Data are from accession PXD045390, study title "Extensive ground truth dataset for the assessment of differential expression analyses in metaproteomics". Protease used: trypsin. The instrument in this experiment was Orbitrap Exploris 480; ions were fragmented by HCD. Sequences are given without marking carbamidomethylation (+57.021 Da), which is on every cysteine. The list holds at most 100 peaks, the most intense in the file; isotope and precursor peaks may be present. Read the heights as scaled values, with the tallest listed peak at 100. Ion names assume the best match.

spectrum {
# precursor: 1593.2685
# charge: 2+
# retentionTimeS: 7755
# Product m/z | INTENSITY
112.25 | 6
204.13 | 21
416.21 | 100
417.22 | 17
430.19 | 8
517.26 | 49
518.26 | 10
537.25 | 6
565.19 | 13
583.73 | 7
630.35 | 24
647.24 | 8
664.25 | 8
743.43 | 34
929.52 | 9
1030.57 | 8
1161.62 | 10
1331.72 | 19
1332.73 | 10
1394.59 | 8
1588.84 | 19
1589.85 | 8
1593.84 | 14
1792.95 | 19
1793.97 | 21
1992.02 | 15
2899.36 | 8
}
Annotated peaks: y2+ +GK at 204.13, y4+ +PD at 416.21, y5+ +T at 517.26, y6+ +L at 630.35, y7+ +L at 743.43, y9+ +SV at 929.52, y10+ +T at 1030.57, y11+ +M at 1161.62, y13+ +GL at 1331.72, y16+ +GSL at 1588.84, y18+ +GF at 1792.95, y20+ +AQ at 1992.02, b5+ at 565.19, b6+ +V at 664.25, b6-NH3+ at 647.24, internal DVQS at 430.19, y13+ 13C at 1332.73, y16+ 13C at 1589.85, y18+ 13C at 1793.97
Possible identities:
  NYDGDVQSDTVAQGFGSLGLMTSVLLTPDGK - good
Modified residues: none; Elemental formula: C137H217N35O50S; Calculated monoisotopic mass: 3184.5234 Da; Backbone bonds with an ion: 14 of 30; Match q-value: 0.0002; Precursor neutral mass: 3184.522 Da